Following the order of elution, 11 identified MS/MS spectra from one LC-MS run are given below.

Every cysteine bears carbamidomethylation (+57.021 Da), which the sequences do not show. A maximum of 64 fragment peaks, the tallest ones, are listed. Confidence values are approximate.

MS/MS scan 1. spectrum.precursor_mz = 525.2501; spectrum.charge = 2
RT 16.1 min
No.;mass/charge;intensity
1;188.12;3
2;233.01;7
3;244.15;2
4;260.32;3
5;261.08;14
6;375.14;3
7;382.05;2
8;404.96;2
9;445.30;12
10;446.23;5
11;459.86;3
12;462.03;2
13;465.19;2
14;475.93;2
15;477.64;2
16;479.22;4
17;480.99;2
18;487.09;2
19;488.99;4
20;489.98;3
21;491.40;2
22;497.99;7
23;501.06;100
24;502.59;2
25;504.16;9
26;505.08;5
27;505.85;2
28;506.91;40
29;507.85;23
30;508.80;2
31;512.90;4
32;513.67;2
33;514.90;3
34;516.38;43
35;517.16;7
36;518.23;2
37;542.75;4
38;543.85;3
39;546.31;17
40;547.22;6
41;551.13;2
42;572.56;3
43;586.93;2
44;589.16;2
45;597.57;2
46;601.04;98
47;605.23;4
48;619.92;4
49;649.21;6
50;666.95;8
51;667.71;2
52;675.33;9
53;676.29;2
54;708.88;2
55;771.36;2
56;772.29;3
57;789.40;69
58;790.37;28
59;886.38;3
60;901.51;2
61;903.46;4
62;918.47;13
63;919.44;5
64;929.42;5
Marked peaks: 260.32 (y2 +IK), 445.30 (y4 +GQ), 546.31 (y5 +T), 675.33 (y6 +E), 789.40 (y7 +N), 918.47 (y8 +E), 459.86 (y8^2+), 261.08 (b2 +ME), 375.14 (b3 +N), 504.16 (b4 +E), 605.23 (b5 +T), 903.46 (b8 +GQI), 771.36 (y7-H2O), 487.09 (b4-NH3), 886.38 (b8-NH3), 233.01 (a2), 516.38 (precursor-H2O^2+), 446.23 (y4 isotope), 547.22 (y5 isotope), 676.29 (y6 isotope), 919.44 (y8 isotope)
Candidates, best first:
- MENETGQIK 0.99

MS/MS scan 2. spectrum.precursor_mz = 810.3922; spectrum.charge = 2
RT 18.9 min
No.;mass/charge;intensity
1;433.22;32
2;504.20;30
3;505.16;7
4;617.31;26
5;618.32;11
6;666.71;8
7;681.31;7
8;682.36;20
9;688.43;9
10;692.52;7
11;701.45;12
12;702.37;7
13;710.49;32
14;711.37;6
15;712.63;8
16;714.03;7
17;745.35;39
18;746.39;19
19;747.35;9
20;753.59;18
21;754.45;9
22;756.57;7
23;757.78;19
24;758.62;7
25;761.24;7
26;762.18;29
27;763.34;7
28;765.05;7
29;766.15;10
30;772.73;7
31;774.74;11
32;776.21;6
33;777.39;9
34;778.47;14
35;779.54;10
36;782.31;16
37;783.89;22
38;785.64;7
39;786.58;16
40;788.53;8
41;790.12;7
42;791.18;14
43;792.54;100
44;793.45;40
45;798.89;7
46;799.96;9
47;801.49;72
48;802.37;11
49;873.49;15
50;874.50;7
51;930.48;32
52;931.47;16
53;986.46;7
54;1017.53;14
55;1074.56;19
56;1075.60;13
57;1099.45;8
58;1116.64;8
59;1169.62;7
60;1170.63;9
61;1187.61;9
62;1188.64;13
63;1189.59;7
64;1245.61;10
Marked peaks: 433.22 (y5), 504.20 (y6 +A), 617.31 (y7 +L), 688.43 (y8 +A), 745.35 (y9 +G), 873.49 (y11 +GA), 930.48 (y12 +G), 1017.53 (y13 +S), 1074.56 (y14 +G), 1188.64 (y15 +N), 1245.61 (y16 +G), 710.49 (y18^2+ +SS), 747.35 (b9), 1116.64 (b14), 1187.61 (b15 +A), 986.46 (b13-NH3), 1099.45 (b14-NH3), 1169.62 (b15-H2O), 1170.63 (b15-NH3 or y15-H2O), 801.49 (precursor-H2O^2+), 505.16 (y6 isotope), 618.32 (y7 isotope), 746.39 (y9 isotope), 874.50 (y11 isotope), 931.47 (y12 isotope), 1075.60 (y14 isotope), 1189.59 (y15 isotope)
Candidates, best first:
- LSSSGNGSGGAGALAGSGGR 0.99

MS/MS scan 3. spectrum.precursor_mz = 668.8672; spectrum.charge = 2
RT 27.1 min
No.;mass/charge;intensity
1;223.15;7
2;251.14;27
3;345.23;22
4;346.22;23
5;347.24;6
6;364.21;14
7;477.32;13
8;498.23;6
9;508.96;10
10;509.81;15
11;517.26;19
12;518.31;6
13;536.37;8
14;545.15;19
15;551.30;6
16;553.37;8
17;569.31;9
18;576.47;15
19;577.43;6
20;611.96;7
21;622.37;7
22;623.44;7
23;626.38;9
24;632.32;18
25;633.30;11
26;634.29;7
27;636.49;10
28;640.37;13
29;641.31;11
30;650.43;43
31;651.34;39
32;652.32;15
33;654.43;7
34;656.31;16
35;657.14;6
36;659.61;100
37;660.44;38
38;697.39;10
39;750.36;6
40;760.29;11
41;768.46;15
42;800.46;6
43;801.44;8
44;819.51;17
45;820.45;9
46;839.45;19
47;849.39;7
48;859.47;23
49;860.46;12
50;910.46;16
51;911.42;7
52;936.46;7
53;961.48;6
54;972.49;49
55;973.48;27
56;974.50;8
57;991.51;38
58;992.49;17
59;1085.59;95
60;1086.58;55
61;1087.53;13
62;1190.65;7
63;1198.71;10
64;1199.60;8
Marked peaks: 626.38 (y5), 697.39 (y6 +A), 768.46 (y7 +A), 839.45 (y8 +A), 910.46 (y9 +A), 498.23 (b5), 569.31 (b6 +A), 640.37 (b7 +A), 1190.65 (b12), 750.36 (y7-H2O), 551.30 (b6-H2O), 622.37 (b7-H2O), 659.61 (precursor-H2O^2+), 911.42 (y9 isotope)
Candidates, best first:
- SPELAAAATQLHK 0.99

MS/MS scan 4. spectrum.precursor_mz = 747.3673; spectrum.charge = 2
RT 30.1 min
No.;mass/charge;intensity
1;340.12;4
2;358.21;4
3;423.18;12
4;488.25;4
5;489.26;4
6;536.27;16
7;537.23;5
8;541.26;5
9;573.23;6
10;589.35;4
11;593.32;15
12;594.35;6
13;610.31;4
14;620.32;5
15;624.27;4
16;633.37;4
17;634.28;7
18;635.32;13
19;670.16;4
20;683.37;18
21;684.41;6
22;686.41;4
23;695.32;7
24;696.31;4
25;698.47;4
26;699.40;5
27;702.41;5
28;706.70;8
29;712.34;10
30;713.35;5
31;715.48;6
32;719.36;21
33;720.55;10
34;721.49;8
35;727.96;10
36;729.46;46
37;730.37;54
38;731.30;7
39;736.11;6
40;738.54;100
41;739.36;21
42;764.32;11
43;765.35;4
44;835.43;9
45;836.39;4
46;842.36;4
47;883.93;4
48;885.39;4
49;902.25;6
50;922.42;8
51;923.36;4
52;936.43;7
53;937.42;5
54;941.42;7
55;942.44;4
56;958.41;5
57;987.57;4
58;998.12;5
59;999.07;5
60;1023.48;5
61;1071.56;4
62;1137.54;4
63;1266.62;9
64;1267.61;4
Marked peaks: 423.18 (y3 +TM[Oxidation]R), 536.27 (y4 +L), 635.32 (y5 +V), 764.32 (y6 +E), 835.43 (y7 +A), 936.43 (y8 +T), 1023.48 (y9 +S), 1137.54 (y10 +N), 1266.62 (y11 +E), 683.37 (y12^2+ +V), 730.37 (b7), 958.41 (b9 +EV), 1071.56 (b10 +L), 340.12 (b3-NH3), 541.26 (b5-NH3), 712.34 (b7-H2O), 842.36 (b8-NH3), 941.42 (b9-NH3), 738.54 (precursor-H2O^2+), 537.23 (y4 isotope), 731.30 (b7 isotope), 765.35 (y6 isotope), 836.39 (y7 isotope), 937.42 (y8 isotope), 942.44 (b9-NH3 isotope), 1267.61 (y11 isotope)
Candidates, best first:
- QVENSTAEVLTM[Oxidation]R 0.99

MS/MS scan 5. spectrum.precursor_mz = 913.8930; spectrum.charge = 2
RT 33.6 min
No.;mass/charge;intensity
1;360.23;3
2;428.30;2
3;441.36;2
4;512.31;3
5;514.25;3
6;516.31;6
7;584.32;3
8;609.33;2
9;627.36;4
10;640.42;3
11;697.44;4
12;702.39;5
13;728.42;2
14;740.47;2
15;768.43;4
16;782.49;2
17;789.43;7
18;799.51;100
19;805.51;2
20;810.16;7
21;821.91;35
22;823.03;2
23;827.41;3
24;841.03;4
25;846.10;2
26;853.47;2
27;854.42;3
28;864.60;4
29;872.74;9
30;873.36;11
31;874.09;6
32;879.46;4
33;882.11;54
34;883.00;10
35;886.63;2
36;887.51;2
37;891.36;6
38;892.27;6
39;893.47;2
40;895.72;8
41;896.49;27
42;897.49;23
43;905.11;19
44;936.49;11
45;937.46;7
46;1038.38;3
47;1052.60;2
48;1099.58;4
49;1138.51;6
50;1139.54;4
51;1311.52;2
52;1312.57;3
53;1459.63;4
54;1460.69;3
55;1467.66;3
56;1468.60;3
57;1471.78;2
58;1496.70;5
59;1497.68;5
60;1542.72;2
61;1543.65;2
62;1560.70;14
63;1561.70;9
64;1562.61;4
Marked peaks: 360.23 (y3 +ANR), 516.31 (y5 +GV), 702.39 (y6 +W), 789.43 (y7 +S), 936.49 (y8 +F), 1138.51 (y10 +SD), 1459.63 (y13 +SSM[Oxidation]), 1560.70 (y14 +T), 891.36 (b8), 1038.38 (b9 +F), 1311.52 (b11 +SW), 1467.66 (b13 +GV), 441.36 (y4-H2O), 1542.72 (y14-H2O), 1543.65 (y14-NH3), 873.36 (b8-H2O), 514.25 (a5), 905.11 (precursor-H2O^2+), 937.46 (y8 isotope), 1139.54 (y10 isotope), 1460.69 (y13 isotope), 1468.60 (b13 isotope), 1561.70 (y14 isotope)
Candidates, best first:
- HETSSM[Oxidation]SDFSWGVANR 0.99

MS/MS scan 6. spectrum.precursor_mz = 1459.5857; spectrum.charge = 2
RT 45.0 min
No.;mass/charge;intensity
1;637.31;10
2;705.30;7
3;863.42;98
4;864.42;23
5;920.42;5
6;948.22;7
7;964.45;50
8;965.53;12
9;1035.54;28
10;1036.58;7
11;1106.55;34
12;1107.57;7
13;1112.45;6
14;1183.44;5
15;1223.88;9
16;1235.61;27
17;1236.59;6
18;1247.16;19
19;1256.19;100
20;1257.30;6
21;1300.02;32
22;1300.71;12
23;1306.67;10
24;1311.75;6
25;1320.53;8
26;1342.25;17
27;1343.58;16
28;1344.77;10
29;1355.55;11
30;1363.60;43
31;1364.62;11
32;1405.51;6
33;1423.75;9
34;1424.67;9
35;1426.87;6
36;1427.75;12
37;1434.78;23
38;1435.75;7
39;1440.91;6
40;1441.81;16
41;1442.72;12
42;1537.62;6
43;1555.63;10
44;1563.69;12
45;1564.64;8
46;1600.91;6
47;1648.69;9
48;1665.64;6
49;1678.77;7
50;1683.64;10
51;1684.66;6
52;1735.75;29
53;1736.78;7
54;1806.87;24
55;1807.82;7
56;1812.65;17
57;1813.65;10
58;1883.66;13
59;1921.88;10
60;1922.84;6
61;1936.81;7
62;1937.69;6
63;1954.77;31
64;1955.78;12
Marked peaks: 637.31 (y5), 863.42 (y7 +PE), 964.45 (y8 +T), 1035.54 (y9 +A), 1106.55 (y10 +A), 1235.61 (y11 +E), 1306.67 (y12 +A), 1363.60 (y13 +G), 1434.78 (y14 +A), 1563.69 (y15 +E), 1678.77 (y16 +D), 1735.75 (y17 +G), 1806.87 (y18 +A), 1921.88 (y19 +D), 1256.19 (y24^2+), 1320.53 (y25^2+ +E), 1112.45 (b9), 1183.44 (b10 +A), 1355.55 (b12 +GD), 1555.63 (b14 +EA), 1683.64 (b16 +GA), 1812.65 (b17 +E), 1883.66 (b18 +A), 1954.77 (b19 +A), 1247.16 (y24-H2O^2+), 1311.75 (y25-H2O^2+), 1537.62 (b14-H2O), 1665.64 (b16-H2O), 1936.81 (b19-H2O), 965.53 (y8 isotope), 1036.58 (y9 isotope), 1107.57 (y10 isotope), 1236.59 (y11 isotope), 1364.62 (y13 isotope), 1435.75 (y14 isotope), 1564.64 (y15 isotope), 1684.66 (b16 isotope), 1736.78 (y17 isotope), 1807.82 (y18 isotope), 1813.65 (b17 isotope), 1922.84 (y19 isotope), 1937.69 (b19-H2O isotope), 1955.78 (b19 isotope)
Candidates, best first:
- MFEPM[Oxidation]ETDDAGDEAGAEAATPETMTER 0.98

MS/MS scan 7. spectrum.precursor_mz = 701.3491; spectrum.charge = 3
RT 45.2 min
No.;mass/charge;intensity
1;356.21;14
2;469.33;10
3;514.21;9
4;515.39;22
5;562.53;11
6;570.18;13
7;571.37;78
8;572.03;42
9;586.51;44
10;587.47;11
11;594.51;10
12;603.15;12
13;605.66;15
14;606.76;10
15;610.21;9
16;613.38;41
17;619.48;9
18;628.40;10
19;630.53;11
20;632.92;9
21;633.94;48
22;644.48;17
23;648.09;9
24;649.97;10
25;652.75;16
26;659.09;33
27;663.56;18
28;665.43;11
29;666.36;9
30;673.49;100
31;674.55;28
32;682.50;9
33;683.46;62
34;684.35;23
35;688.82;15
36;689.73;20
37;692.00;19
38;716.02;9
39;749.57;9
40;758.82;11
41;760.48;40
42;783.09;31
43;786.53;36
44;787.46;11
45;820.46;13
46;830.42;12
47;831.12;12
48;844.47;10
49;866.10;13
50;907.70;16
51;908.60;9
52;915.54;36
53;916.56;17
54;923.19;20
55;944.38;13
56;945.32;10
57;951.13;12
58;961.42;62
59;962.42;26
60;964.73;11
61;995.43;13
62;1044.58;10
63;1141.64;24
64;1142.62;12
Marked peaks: 515.39 (y4), 586.51 (y5 +A), 673.49 (y6 +S), 786.53 (y7 +I), 915.54 (y8 +E), 1044.58 (y9 +E), 1141.64 (y10 +P), 571.37 (y10^2+), 830.42 (y15^2+), 866.10 (y16^2+ +A), 923.19 (y17^2+ +N), 628.40 (b6), 961.42 (b9 +DFA), 594.51 (b11^2+ +PE), 659.09 (b12^2+ +E), 758.82 (b14^2+ +IS), 964.73 (b18^2+), 649.97 (b12-H2O^2+), 587.47 (y5 isotope), 674.55 (y6 isotope), 787.46 (y7 isotope), 916.56 (y8 isotope), 962.42 (b9 isotope), 1142.62 (y10 isotope)
Candidates, best first:
- CPNAGKDFAPEEISAQVLR 0.99

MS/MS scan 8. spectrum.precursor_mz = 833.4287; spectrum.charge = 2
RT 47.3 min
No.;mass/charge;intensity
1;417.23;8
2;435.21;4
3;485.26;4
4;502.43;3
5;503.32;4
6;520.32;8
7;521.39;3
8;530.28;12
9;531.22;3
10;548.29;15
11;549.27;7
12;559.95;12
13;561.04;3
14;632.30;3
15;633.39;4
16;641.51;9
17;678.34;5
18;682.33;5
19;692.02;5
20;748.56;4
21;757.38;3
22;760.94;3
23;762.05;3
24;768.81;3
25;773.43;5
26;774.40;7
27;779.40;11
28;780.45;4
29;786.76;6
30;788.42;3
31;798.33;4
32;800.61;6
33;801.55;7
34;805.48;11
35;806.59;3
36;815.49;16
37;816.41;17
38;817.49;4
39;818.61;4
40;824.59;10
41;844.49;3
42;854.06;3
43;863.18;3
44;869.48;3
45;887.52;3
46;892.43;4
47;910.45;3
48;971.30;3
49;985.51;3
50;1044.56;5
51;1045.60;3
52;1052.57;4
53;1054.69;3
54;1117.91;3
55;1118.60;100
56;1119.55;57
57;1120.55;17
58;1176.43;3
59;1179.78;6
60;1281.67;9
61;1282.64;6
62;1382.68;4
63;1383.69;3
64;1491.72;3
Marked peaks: 549.27 (y4), 678.34 (y5 +E), 779.40 (y6 +T), 892.43 (y7 +I), 1118.60 (y9 +PE), 559.95 (y9^2+), 1281.67 (y10 +Y), 641.51 (y10^2+), 1382.68 (y11 +T), 548.29 (b5), 774.40 (b7 +PE), 887.52 (b8 +I), 1491.72 (b13), 530.28 (b5-H2O), 869.48 (b8-H2O), 520.32 (a5), 824.59 (precursor-H2O^2+), 780.45 (y6 isotope), 1119.55 (y9 isotope), 1282.64 (y10 isotope), 1383.69 (y11 isotope)
Candidates, best first:
- LGITYPEITEM[Oxidation]QVR 0.99

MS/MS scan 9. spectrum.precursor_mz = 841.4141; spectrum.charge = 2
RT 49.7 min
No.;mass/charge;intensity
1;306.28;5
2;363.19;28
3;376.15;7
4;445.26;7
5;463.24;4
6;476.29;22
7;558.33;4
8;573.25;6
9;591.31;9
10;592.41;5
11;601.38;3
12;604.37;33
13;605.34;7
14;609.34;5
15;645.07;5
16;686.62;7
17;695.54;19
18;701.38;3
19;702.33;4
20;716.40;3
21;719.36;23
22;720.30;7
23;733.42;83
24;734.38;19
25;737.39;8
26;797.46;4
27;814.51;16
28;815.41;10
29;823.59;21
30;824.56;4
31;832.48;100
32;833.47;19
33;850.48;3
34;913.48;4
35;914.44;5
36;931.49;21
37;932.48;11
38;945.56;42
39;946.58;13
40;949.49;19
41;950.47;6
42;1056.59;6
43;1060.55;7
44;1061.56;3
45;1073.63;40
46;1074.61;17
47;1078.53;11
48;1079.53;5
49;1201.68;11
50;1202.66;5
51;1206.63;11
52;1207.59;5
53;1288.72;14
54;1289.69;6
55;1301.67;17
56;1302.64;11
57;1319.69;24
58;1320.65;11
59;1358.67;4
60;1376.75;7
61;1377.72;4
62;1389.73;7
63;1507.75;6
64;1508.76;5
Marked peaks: 306.28 (y2 +MR), 363.19 (y3 +G), 476.29 (y4 +L), 604.37 (y5 +Q), 733.42 (y6 +E), 945.56 (y8 +IV), 1073.63 (y9 +Q), 1201.68 (y10 +Q), 601.38 (y10^2+), 1288.72 (y11 +S), 645.07 (y11^2+), 1389.73 (y12 +T), 695.54 (y12^2+), 609.34 (b5), 737.39 (b6 +Q), 850.48 (b7 +I), 949.49 (b8 +V), 1078.53 (b9 +E), 1206.63 (b10 +Q), 1319.69 (b11 +L), 1376.75 (b12 +G), 1507.75 (b13 +M), 716.40 (y6-NH3), 814.51 (y7-H2O), 1056.59 (y9-NH3), 376.15 (b3-H2O), 463.24 (b4-H2O), 591.31 (b5-H2O), 719.36 (b6-H2O), 931.49 (b8-H2O), 1060.55 (b9-H2O), 1301.67 (b11-H2O), 1358.67 (b12-H2O), 605.34 (y5 isotope), 734.38 (y6 isotope), 946.58 (y8 isotope), 950.47 (b8 isotope), 1074.61 (y9 isotope), 1079.53 (b9 isotope), 1202.66 (y10 isotope), 1207.59 (b10 isotope), 1289.69 (y11 isotope), 1320.65 (b11 isotope), 1377.72 (b12 isotope), 1508.76 (b13 isotope)
Candidates, best first:
- EYTSQQIVEQLGMR 0.99

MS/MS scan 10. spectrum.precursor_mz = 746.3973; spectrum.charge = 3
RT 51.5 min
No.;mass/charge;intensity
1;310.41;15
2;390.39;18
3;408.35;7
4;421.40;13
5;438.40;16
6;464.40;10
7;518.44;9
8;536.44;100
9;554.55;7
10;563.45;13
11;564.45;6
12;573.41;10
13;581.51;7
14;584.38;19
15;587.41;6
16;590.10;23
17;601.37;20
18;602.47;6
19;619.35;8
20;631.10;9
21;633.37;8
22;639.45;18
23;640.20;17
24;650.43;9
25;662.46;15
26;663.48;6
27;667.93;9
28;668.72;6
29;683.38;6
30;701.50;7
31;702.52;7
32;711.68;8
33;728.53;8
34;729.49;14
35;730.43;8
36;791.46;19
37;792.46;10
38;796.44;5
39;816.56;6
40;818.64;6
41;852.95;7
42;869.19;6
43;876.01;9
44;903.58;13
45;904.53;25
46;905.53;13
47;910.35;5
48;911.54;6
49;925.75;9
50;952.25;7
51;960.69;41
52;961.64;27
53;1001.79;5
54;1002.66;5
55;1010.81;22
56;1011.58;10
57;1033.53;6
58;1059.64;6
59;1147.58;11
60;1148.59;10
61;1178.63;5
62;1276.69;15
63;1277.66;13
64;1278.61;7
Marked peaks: 701.50 (y7), 816.56 (y8 +D), 903.58 (y9 +S), 960.69 (y10 +G), 1059.64 (y11 +V), 554.55 (b11^2+), 1178.63 (b12 +A), 590.10 (b12^2+), 639.45 (b13^2+ +V), 667.93 (b14^2+ +G), 711.68 (b15^2+ +S), 818.64 (b17^2+ +DV), 869.19 (b18^2+ +T), 1010.81 (b21^2+ +LAV), 584.38 (y6-H2O), 925.75 (y19^2+ or b19^2+), 961.64 (y10 isotope)
Candidates, best first:
- ANSDAHIGEVLAVGSDVTLAVAK 0.90

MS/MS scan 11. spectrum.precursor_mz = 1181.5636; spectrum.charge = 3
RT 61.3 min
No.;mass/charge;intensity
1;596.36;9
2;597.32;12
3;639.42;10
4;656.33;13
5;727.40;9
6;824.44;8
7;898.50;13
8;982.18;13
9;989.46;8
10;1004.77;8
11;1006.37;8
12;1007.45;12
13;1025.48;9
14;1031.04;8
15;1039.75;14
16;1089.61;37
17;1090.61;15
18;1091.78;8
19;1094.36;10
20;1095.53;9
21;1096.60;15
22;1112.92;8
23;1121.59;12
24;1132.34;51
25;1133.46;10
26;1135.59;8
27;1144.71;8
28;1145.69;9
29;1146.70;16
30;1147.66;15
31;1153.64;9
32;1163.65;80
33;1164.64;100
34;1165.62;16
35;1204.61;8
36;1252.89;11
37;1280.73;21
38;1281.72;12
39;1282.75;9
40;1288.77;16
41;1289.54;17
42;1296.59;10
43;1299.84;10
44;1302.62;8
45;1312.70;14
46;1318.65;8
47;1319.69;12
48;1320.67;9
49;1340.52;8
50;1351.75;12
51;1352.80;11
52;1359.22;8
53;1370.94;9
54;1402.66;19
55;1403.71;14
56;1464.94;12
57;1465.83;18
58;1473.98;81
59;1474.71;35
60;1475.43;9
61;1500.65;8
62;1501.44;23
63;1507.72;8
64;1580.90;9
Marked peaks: 1089.61 (y9), 1204.61 (y10 +D), 1402.66 (y12 +PT), 982.18 (y17^2+), 1039.75 (y18^2+ +D), 1096.60 (y19^2+ +N), 1132.34 (y20^2+ +A), 1473.98 (y26^2+), 597.32 (b6), 1280.73 (b12), 1351.75 (b13 +A), 1465.83 (b14 +N), 1580.90 (b15 +D), 1500.65 (y13-NH3), 1163.65 (b11-H2O), 1164.64 (b11-NH3), 1004.77 (b19-H2O^2+), 1153.64 (a11), 1090.61 (y9 isotope), 1165.62 (b11-NH3 isotope), 1281.72 (b12 isotope), 1352.80 (b13 isotope), 1403.71 (y12 isotope)
Candidates, best first:
- ALADLLPEMQVVANDPFNSDPTDPELMSEEVR 0.90

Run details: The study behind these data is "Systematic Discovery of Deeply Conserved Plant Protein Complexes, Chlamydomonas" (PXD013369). Organism(s): Chlamydomonas reinhardtii. Experimental condition: run type: fraction series; material: whole cells; fraction: 50. The enzyme used for digestion was trypsin. Fragmentation used: CID. Low-resolution MS/MS; allow 0.5 m/z on fragment masses.